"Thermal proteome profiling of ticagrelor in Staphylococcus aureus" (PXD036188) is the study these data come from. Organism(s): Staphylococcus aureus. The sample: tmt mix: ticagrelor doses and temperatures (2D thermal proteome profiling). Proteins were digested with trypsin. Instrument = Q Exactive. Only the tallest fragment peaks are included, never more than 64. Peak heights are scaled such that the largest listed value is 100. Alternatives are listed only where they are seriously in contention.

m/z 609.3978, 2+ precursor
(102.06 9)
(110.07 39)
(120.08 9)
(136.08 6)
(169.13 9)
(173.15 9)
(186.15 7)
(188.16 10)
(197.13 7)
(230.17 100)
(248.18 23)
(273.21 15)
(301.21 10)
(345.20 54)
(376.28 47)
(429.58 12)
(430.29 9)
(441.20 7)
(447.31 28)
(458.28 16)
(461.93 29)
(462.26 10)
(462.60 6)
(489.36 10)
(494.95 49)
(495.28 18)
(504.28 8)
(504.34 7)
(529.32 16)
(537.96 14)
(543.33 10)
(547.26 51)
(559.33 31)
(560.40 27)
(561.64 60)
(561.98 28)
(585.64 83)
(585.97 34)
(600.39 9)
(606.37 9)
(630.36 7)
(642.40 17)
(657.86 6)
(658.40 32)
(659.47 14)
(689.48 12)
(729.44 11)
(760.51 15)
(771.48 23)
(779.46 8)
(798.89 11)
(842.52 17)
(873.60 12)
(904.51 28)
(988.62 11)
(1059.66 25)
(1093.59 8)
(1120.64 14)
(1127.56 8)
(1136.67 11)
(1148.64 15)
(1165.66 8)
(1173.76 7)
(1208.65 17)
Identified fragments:
  376.28 y1
  447.31 y2
  560.40 y3
  659.47 y4
  760.51 y5
  873.60 y6
  345.20 b1
  458.28 b2
  559.33 b3
  658.40 b4
  771.48 b5
  842.52 b6
  430.29 a2
  600.39 prec-H2O^2
  230.17 tag ion
Proposed peptides:
1. [TMT6plex]-DLTVIAK[TMT6plex]: confident
Theoretical neutral mass: 1216.7797 Da
Mass error: +1.1 ppm
Share of listed intensity explained: 34%
Backbone bonds with an ion: 6 of 6
Organism: Staphylococcus aureus